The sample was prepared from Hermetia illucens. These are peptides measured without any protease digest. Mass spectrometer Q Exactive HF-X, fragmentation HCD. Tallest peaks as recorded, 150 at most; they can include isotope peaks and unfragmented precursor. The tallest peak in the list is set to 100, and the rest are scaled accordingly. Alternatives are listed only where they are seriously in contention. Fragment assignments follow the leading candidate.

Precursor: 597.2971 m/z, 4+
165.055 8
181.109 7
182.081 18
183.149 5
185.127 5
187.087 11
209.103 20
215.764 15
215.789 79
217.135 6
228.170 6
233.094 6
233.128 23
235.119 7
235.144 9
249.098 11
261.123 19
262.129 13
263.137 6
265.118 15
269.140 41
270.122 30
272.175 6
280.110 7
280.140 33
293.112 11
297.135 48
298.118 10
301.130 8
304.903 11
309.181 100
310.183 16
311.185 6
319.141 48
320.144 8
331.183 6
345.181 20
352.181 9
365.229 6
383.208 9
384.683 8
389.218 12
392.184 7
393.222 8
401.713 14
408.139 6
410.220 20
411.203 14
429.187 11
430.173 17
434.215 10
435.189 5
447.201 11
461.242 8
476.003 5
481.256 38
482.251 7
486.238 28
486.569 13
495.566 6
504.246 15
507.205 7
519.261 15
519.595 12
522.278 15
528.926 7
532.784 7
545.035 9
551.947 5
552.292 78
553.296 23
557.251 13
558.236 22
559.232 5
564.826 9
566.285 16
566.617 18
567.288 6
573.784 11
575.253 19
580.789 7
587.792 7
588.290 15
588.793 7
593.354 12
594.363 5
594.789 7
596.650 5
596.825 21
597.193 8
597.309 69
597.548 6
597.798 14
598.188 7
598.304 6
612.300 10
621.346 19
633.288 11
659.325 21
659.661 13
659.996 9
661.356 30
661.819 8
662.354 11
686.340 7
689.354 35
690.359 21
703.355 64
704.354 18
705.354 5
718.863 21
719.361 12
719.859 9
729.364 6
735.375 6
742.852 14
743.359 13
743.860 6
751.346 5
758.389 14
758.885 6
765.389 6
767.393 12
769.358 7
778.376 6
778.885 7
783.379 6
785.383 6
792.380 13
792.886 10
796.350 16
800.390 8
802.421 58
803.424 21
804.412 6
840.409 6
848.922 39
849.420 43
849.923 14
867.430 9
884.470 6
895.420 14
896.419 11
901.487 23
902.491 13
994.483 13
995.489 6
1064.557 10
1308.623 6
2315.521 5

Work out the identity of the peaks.
y1 (182.081), y2 (319.141), y3 (447.201), y4 (575.253), y5 (703.355), y5++ (352.181), y5+++ (235.119), y6 (802.421), y6++ (401.713), y7 (901.487), y8 (1064.557), y8++ (532.784), y10 (1308.623), y11++ (718.863), y12++ (800.390), y13++ (848.922), y13+++ (566.285), y16+++ (659.325), b2 (298.118), b3 (411.203), b11++ (661.819), b13+++ (528.926), y2-H2O (301.130), y3-H2O (429.187), y3-NH3 (430.173), y4-H2O (557.251), y4-NH3 (558.236), y5-NH3 (686.340), y6-NH3 (785.383), y7-NH3 (884.470), y13-NH3++ (840.409), b2-H2O (280.110), b10-H2O++ (588.290), a2 (270.122), a3 (383.208), int AAH (280.140), int PYK (389.218), int EYV (392.184), int IAAH (393.222), int DEY (408.139), int PYKD (504.246), int KQQH (522.278), int PYKDE (633.288), int PYKDEY (796.350), y2 M+1 (320.144), y13+++ M+1 (566.617), b10-H2O++ M+1 (588.793), y16+++ M+1 (659.661), y16+++ M+2 (659.996), y5 M+1 (704.354), y5 M+2 (705.354), y11++ M+1 (719.361), y11++ M+2 (719.859), y6 M+1 (803.424), y13++ M+1 (849.420), y13++ M+2 (849.923), y7 M+1 (902.491)

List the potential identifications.
[-17.0265]-QWIAAHPYKDEYVVKQQHY
Confidence: confident, 99%

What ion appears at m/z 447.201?
At m/z 447.201: y3, corresponding to the last 3 residues (QHY), charge 1+.

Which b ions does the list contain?
b2, b3, b11 and b13.